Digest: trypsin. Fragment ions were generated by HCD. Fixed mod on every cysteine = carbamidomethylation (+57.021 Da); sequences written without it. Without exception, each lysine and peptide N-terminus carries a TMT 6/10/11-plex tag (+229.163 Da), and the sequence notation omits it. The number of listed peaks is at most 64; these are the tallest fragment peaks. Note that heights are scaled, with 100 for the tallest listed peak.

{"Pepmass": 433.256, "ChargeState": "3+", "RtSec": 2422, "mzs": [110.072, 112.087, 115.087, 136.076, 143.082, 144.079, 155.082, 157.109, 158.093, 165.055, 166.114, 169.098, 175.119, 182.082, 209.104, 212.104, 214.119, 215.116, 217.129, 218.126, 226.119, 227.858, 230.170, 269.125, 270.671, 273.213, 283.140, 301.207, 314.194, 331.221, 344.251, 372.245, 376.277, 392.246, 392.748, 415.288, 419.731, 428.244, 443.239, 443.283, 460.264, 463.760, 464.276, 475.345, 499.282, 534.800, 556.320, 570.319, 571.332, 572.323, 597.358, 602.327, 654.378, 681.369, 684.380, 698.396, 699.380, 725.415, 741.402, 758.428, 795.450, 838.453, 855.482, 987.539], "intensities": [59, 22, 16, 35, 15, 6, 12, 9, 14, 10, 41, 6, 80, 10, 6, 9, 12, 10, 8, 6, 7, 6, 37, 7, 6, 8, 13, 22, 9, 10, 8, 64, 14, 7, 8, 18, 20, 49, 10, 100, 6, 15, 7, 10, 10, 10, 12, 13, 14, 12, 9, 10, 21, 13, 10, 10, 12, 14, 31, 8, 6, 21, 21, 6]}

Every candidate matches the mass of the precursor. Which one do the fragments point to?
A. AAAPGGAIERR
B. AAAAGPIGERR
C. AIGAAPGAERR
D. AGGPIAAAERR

A, peptide AAAPGGAIERR. Compare the matched b and y ions: 15 for A, 12 for B, 6 for C and 7 for D.

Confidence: 99%
Fragment ions:
mz,ion
175.119,y1
331.221,y2
166.114,y2 2+
460.264,y3
758.428,y7
855.482,y8
428.244,y8 2+
463.760,y9 2+
499.282,y10 2+
301.207,b1
372.245,b2
443.283,b3
597.358,b5
654.378,b6
725.415,b7
157.109,y1-H2O
158.093,y1-NH3
314.194,y2-NH3
443.239,y3-NH3
556.320,y4-NH3
684.380,y6-NH3
741.402,y7-NH3
838.453,y8-NH3
419.731,y8-NH3 2+
273.213,a1
344.251,a2
415.288,a3
115.087,int AA-CO
143.082,int AA
155.082,int PG
169.098,int AP
212.104,int PGG
226.119,int APG
283.140,int APGG
112.087,imm(R-NH3)
230.170,whole tag